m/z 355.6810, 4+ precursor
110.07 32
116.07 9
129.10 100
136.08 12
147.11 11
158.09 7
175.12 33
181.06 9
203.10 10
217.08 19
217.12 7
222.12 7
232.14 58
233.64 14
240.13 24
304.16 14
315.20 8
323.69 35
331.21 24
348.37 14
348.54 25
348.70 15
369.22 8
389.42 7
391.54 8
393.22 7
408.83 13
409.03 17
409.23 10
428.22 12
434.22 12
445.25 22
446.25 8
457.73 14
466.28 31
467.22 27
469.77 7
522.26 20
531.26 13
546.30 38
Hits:
- TEKEEEKTNVGR: 99%
Formula: C57H98N18O24 | Theoretical neutral mass: 1418.7001 Da | Mass error: -3.7 ppm | Share of listed intensity explained: 34% | Backbone bonds with an ion: 6 of 11 | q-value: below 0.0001 | Protein's organism: Homo sapiens | Measured neutral mass: 1418.695 Da | Stretches of unproven order: T1-K3, E4-K7
Fragment matches:
- y2, 232.14
- y5, 546.30
- y1, 175.12
- y3, 331.21
- y4, 445.25
- y9-H2O++, 522.26
- y8-H2O++, 457.73
- y9++, 531.26
- y4-NH3, 428.22
- a2, 203.10
- y7-H2O++, 393.22
- y1-NH3, 158.09

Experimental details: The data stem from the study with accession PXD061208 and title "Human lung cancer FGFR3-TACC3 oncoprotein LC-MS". This one is from Homo sapiens. Experimental condition: strain: A549; material: cell lysate immunoprecipitate; genotype: FGFR3 overexpression; extract: anti-FLAG immunoprecipitation. Digested with trypsin. The instrument in this experiment was Orbitrap Exploris 480; ions were fragmented by HCD.